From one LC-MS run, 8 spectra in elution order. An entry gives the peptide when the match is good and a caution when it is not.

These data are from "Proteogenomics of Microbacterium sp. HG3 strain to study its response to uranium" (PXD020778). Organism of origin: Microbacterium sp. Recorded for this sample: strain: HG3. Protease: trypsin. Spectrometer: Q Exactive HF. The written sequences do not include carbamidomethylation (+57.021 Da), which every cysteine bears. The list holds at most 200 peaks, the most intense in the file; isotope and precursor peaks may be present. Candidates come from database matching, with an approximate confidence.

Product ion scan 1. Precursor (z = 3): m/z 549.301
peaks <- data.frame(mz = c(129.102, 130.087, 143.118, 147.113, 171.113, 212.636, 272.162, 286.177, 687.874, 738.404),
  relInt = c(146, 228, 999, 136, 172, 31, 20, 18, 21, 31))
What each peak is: a2 (143.12), y1-NH3 (130.09), b2 (171.11), y1-H2O (129.10), y1 (147.11), y12++ (738.40), y11++ (687.87), b3 (272.16)
Assignment: GLTTDSERRQELIK
Assignment confidence: 0.60

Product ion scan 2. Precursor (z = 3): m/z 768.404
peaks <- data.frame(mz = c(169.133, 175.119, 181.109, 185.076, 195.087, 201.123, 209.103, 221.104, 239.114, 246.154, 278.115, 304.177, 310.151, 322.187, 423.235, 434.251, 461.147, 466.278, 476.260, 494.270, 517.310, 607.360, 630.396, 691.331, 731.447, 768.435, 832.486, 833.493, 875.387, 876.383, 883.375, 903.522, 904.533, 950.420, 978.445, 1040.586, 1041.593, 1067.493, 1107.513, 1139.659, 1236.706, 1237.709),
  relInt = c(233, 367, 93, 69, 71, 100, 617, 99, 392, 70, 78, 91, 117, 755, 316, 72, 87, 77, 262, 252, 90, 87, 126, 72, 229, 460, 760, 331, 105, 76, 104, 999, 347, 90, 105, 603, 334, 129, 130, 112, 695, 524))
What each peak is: y9 (903.52), y8 (832.49), b3 (322.19), y12 (1236.71), internal-AH (209.10), y10 (1040.59), y12 13C (1237.71), internal-HT (239.11), y1 (175.12), y9 13C (904.53), y10 13C (1041.59), y8 13C (833.49), b4 (423.24), b5-H2O (476.26), b5 (494.27), y7 (731.45), b11 (1067.49), y6 (630.40), internal-AHT (310.15), y11 (1139.66), b10-H2O (978.45), internal-HT-H2O (221.10), internal-AH-CO (181.11), b6++ (304.18), y5 (517.31), b6 (607.36), a5 (466.28), y2 (246.15)
Assignment: IAHTAIDGCGAPVHATTLTGLAR
Assignment confidence: 0.99
Intensity explained: 84%

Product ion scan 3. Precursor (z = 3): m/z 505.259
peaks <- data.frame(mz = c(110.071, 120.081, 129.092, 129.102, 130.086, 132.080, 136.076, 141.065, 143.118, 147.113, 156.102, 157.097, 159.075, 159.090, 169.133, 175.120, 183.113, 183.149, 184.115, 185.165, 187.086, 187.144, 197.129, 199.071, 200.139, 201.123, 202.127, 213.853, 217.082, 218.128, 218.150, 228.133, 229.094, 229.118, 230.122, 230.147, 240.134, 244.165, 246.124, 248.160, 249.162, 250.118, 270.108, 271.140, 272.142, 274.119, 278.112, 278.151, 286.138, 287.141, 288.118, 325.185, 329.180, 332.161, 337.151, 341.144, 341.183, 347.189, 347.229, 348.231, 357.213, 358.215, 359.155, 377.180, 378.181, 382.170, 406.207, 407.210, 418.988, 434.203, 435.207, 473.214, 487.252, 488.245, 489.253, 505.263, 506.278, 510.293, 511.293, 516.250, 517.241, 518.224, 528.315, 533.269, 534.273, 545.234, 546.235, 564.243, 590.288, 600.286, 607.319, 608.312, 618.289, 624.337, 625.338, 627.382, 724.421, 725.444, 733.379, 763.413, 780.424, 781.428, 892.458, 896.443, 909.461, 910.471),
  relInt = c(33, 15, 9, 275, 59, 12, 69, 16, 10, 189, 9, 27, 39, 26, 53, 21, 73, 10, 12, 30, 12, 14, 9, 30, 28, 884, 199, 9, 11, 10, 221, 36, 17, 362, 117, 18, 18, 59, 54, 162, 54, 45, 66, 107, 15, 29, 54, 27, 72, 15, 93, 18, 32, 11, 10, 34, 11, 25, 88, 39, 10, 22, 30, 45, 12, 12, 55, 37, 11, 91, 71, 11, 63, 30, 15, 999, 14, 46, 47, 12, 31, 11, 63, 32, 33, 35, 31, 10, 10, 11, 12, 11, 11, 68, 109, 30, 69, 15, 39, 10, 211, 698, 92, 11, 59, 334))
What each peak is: precursor+++ (505.26), y1-H2O (129.10), y1 (147.11), y5 (528.32), y2 (244.17), y1-NH3 (130.09), a2 (246.12), y5-NH3 (511.29), y6 (627.38), b2 (274.12), imm W (159.09), b4 (473.21), y3-NH3 (341.18)
Assignment: SWQASETPVGINPK
Assignment confidence: 0.90
Intensity explained: 24%

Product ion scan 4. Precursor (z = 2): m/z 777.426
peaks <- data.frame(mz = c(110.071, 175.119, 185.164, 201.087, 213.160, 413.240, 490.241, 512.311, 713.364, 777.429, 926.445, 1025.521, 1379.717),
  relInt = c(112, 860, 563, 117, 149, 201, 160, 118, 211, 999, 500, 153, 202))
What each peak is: precursor++ (777.43), y1 (175.12), a2 (185.16), y7-NH3 (926.45), b4 (413.24), y3 (490.24), y8-NH3 (1025.52), b2 (213.16), b5 (512.31), internal-AE (201.09)
Assignment: VIAEVVPAREWER
Assignment confidence: 0.90
Intensity explained: 88%

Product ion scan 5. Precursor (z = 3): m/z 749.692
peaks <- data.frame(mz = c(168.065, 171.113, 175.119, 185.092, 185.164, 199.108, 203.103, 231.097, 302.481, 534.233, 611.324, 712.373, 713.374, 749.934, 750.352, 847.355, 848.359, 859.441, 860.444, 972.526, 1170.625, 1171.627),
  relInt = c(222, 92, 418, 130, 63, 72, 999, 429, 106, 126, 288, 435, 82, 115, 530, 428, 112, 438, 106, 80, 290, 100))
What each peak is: a2 (203.10), y7 (859.44), y6 (712.37), b2 (231.10), y1 (175.12), y10 (1170.63), y5 (611.32), internal-DFRD (534.23), y7 13C (860.44), y10 13C (1171.63), internal-PT-CO (171.11), y6 13C (713.37), y8 (972.53), internal-PT (199.11)
Assignment: TEPTDFRDDPTLFTGEHIR
Assignment confidence: 0.90
Intensity explained: 70%

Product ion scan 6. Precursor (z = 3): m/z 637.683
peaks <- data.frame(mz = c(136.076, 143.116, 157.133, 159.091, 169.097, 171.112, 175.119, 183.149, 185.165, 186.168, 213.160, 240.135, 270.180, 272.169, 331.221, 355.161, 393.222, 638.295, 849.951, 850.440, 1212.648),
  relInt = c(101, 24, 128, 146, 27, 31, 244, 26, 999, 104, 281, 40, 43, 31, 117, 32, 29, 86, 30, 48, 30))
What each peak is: a2 (185.17), b2 (213.16), y1 (175.12), y2 (331.22), a2 13C (186.17), b3 (270.18), internal-PAA (240.14), internal-PAAD (355.16), internal-LG (171.11), y16++ (849.95), internal-PA (169.10), internal-LG-CO (143.12)
Assignment: VLGSSPAADQLIEAVERR
Assignment confidence: 0.60

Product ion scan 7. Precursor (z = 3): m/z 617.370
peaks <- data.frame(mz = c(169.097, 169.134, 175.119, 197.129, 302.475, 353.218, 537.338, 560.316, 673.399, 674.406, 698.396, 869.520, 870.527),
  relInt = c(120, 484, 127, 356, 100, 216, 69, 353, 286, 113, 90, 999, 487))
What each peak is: y8 (869.52), y8 13C (870.53), internal-VP-CO (169.13), internal-VP (197.13), y5 (560.32), y6 (673.40), internal-PAIA (353.22), y1 (175.12), internal-PA (169.10), y6 13C (674.41), b7 (698.40), internal-PAIALA (537.34)
Assignment: MTLPAIALAVPVIGQLSR
Assignment confidence: 0.90
Intensity explained: 97%

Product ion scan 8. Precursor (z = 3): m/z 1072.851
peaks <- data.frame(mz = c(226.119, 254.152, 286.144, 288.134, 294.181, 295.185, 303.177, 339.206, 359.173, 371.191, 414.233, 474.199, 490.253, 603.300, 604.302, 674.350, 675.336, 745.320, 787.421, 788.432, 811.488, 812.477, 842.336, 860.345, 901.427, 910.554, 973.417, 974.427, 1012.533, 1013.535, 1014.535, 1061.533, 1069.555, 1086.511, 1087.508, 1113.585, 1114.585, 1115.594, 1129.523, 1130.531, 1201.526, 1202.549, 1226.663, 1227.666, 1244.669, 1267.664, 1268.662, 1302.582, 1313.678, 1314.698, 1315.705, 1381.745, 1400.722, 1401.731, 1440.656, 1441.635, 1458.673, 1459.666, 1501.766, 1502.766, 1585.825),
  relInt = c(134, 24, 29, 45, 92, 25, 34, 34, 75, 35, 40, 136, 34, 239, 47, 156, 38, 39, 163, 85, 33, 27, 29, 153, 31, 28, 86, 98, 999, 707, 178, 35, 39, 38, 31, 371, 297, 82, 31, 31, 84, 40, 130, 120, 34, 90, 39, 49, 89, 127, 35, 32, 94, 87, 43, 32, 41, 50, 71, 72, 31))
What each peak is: y9 (1012.53), y9 13C (1013.54), y10 (1113.59), y10 13C (1114.59), y5 (603.30), y9 13C2 (1014.54), y7 (787.42), y6 (674.35), internal-DTWA (474.20), internal-PQ (226.12), y11 (1226.66), y11 13C (1227.67), y13 (1400.72), y12 (1313.68), y13 13C (1401.73), y10 13C2 (1115.59), internal-TWA (359.17), y14 13C (1502.77), y14 (1501.77), b15 13C (1459.67), y5 13C (604.30), internal-TW (288.13), b15-H2O (1440.66), b15 (1458.67), internal-PQL (339.21), y2 (303.18), b12 (1129.52), b12 13C (1130.53), b3 (254.15)
Assignment: GVPGGFDAEADILDTWATSSLTPQLAGGWQR
Assignment confidence: 0.90
Intensity explained: 74%